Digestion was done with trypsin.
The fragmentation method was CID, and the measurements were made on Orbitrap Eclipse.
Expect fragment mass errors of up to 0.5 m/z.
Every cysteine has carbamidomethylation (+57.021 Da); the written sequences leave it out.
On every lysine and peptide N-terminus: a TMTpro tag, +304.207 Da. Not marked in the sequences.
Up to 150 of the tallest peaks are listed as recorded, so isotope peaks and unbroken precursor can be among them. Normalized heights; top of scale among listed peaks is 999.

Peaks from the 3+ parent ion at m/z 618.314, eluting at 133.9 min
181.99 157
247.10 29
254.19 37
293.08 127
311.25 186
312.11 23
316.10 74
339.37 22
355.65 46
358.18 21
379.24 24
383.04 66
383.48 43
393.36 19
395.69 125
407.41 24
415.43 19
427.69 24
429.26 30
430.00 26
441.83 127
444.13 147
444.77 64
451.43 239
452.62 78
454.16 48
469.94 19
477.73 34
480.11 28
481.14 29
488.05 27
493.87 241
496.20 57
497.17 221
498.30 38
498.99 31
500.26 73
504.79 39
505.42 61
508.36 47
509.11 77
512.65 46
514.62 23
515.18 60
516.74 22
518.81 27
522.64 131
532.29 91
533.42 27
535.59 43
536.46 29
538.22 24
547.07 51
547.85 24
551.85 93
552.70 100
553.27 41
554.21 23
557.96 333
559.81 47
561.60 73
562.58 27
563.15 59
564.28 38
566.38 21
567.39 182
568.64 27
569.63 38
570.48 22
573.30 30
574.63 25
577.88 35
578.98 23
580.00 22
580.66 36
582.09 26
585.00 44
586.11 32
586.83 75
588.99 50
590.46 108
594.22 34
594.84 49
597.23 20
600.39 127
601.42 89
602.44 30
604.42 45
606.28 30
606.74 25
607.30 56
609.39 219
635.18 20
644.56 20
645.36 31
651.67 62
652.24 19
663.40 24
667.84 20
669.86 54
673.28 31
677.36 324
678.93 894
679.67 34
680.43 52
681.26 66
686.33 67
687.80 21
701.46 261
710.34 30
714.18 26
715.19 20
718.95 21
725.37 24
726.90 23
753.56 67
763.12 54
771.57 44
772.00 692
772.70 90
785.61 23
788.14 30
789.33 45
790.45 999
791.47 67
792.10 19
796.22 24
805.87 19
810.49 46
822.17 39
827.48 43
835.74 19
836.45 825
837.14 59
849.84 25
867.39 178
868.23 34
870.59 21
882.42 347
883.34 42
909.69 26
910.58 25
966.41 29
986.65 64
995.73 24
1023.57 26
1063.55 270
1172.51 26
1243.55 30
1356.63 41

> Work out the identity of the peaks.
181.99 y1 +Y; 311.25 y2 +E; 497.17 y3 +W; 681.26 y5 +AL; 867.39 y7 +GE; 966.41 y8 +V; 1063.55 y9 +P; 677.36 b4; 790.45 b5 +L; 395.69 b5++; 986.65 b7 +PV; 493.87 b7++; 522.64 b8++ +G; 678.93 b11++ +EAL; 772.00 b12++ +W; 836.45 b13++ +E; 293.08 y2-H2O; 498.30 y3 isotope; 791.47 b5 isotope; 868.23 y7 isotope

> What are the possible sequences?
ADADLPVGEALWEY (99%)